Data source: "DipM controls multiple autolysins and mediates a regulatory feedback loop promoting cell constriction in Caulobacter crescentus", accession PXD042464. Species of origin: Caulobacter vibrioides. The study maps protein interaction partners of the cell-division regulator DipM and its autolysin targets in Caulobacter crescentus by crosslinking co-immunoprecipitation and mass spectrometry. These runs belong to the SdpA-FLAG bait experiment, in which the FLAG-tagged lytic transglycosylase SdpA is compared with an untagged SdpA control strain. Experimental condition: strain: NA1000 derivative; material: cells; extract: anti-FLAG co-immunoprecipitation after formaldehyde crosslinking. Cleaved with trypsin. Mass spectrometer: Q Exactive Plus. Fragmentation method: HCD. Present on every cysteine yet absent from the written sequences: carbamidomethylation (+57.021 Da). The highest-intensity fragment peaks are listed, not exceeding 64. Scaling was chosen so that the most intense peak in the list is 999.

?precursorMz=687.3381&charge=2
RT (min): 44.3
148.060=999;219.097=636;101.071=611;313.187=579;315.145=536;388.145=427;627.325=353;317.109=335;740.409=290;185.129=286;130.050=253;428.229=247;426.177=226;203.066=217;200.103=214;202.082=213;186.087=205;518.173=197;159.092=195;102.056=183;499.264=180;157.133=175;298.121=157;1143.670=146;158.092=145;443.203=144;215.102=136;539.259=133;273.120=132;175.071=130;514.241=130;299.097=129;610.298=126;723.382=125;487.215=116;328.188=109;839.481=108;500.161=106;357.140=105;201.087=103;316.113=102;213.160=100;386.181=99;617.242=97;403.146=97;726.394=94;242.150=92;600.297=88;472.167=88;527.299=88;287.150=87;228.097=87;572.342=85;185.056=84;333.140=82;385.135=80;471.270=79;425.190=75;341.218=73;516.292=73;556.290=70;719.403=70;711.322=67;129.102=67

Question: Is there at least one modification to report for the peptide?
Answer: No, nothing to report.

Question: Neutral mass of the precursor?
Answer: 1372.662 Da, calculated as (m/z − 1.00728) × 2.

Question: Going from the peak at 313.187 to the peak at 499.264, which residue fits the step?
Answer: The spacing comes out at 186.077. That corresponds to tryptophan (W), residue mass 186.079.

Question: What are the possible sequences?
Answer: IAQWQLVDSNAE (high, 99%)

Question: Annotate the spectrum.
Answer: 101.071 -> imm. Q | 102.056 -> imm. E | 130.050 -> y1-H2O | 148.060 -> y1 | 157.133 -> a2 | 158.092 -> int. NA-CO | 159.092 -> imm. W | 175.071 -> int. DS-CO | 185.056 -> int. DS-H2O | 185.129 -> b2 | 186.087 -> int. NA | 200.103 -> int. AQ | 201.087 -> y2-H2O | 202.082 -> int. SN | 203.066 -> int. DS | 213.160 -> int. LV | 215.102 -> int. VD | 219.097 -> y2 | 242.150 -> int. QL | 273.120 -> int. SNA | 287.150 -> int. QW-CO | 299.097 -> int. DSN-H2O | 313.187 -> b3 | 315.145 -> int. QW | 316.113 -> y3-NH3 | 317.109 -> int. DSN | 328.188 -> int. LVD | 333.140 -> y3 | 341.218 -> int. QLV | 386.181 -> int. AQW | 388.145 -> int. DSNA | 403.146 -> y4-NH3 | 428.229 -> int. WQL | 443.203 -> int. QWQ | 471.270 -> a4 | 499.264 -> b4 | 514.241 -> int. AQWQ | 518.173 -> y5-NH3 | 527.299 -> int. WQLV | 556.290 -> int. QWQL | 610.298 -> b5-NH3 | 617.242 -> y6-NH3 | 627.325 -> b5 | 723.382 -> b6-NH3 | 740.409 -> b6 | 839.481 -> b7

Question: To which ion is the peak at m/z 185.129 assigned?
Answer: The peak at m/z 185.129 is b2: the first 2 residues (IA), charge 1+.